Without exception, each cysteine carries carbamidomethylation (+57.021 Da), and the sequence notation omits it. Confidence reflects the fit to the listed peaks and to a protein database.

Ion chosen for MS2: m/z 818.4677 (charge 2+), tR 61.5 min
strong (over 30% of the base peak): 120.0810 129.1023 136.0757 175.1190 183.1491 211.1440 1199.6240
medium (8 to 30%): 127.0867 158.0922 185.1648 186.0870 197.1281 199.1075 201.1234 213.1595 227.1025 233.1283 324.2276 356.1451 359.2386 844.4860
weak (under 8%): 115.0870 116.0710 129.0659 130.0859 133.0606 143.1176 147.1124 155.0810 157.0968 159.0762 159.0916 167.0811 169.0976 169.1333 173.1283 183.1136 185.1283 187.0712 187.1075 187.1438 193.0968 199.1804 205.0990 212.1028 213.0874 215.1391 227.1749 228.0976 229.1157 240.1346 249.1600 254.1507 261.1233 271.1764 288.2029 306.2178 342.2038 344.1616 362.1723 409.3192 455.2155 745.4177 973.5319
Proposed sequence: LPLLPEEVTGVEALR
Estimated confidence: confident
Calculated mass: 1634.9243 Da
Precursor error: -2.1 ppm
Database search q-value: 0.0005
Observed mass: 1634.921 Da
Residues the ladder does not order: L1-P2, P5-E6, T9-E12
Peak labels: 211.1440 [b2], 183.1491 [a2], 175.1190 [y1], 1199.6240 [y11], 324.2276 [b3], 356.1451 [internal PEE], 359.2386 [y3], 158.0922 [y1-NH3], 844.4860 [y8], 973.5319 [y9], 306.2178 [b3-H2O], 745.4177 [y7], 288.2029 [y2], 455.2155 [internal PEEV], 271.1764 [y2-NH3]

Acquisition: Proteolytic enzyme: trypsin. The fragments were produced by HCD.